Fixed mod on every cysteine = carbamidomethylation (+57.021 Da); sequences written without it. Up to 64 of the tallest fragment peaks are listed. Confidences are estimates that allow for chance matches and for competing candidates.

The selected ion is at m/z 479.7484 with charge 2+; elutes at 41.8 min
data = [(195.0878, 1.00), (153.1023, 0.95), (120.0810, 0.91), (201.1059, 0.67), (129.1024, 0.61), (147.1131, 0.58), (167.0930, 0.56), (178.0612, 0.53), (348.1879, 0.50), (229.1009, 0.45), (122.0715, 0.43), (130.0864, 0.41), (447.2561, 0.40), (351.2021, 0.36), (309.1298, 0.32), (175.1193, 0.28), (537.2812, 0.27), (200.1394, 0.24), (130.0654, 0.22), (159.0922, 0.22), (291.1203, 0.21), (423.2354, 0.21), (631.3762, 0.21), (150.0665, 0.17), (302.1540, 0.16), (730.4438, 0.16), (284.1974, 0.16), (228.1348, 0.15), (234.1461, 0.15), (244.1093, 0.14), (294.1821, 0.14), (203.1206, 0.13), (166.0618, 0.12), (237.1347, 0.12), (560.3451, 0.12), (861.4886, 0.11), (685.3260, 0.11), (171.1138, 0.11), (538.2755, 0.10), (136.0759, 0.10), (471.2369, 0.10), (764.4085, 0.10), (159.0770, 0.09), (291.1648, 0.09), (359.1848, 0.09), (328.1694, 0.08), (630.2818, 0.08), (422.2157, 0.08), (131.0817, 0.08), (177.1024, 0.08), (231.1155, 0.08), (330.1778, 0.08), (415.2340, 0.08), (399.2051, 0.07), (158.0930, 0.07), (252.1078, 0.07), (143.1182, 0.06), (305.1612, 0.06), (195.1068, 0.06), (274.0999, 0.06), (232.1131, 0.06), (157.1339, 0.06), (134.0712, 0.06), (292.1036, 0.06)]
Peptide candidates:
1. GHNIWGFK 99%
Modified residues: none; Error: +0.2 ppm; Bond coverage: 6 of 7; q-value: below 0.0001; Source protein: UDP-N-acetyl-D-mannosaminuronic acid transferase (wecG, B4F1W8); Residues: 13-20; Organism: Proteus mirabilis; Observed mass: 957.482 Da
Interpreted peaks: immonium F 120.08; y1-H2O+ 129.10; y1-NH3+ 130.09; y1+ 147.11; immonium W 159.09; a2+ 167.09; b2+ 195.09; b3-H2O+ 291.12; b3-NH3+ 292.10; y2+ 294.18; b3+ 309.13; y3+ 351.20; b4+ 422.22; prec-NH3++ 471.24; y4+ 537.28; y6+ 764.41

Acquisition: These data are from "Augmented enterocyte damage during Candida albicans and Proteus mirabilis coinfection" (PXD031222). Organisms in this study: Candida albicans and Proteus mirabilis HI4320. Experimental condition: strain: HI4320; medium: KBM cell culture medium; treatment: none (unconditioned medium); time: 5 h. Digestion protease: trypsin. The experiment used Q Exactive HF as its mass spectrometer.